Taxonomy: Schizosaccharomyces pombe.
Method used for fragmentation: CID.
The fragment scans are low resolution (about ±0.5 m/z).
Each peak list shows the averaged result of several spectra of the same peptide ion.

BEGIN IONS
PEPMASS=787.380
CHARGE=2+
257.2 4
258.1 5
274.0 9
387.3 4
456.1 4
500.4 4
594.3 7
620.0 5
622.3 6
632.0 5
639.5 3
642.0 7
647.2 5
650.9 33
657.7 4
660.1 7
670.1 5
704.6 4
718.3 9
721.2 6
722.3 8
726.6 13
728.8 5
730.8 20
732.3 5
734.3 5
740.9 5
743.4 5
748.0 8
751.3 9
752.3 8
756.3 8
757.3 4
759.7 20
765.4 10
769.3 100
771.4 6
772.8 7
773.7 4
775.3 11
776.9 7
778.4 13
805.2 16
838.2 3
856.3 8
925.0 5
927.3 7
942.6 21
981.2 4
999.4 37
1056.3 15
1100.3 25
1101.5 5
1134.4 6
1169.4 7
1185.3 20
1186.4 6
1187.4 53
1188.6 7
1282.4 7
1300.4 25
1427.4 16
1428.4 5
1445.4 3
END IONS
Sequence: IC(cam)ISTGHSAEEIEK (99%)
Modified residues: carbamidomethylation on C2 | Explained intensity: 70% | Bond coverage: 12 of 13 | Protein match: Serine palmitoyltransferase 1 (lcb1, O59682) | Position in protein: 474-487 | Species: Schizosaccharomyces pombe
Labelled peaks:
mz,ion
258.1,y2-H2O
274.0,b2
456.1,b4-H2O
594.3,y11 2+
632.0,b6
647.2,y5
650.9,y12 2+
718.3,y6
730.8,y13 2+
751.3,b7-H2O
769.3,b7
778.4,p-H2O 2+
805.2,y7
838.2,b8-H2O
856.3,b8
927.3,b9
942.6,y8
981.2,y9-H2O
999.4,y9
1056.3,b10
1100.3,y10
1101.5,y10 13C
1169.4,y11-H2O
1185.3,b11
1186.4,b11 13C
1187.4,y11
1188.6,y11 13C
1282.4,y12-H2O
1300.4,y12
1427.4,b13
1428.4,b13 13C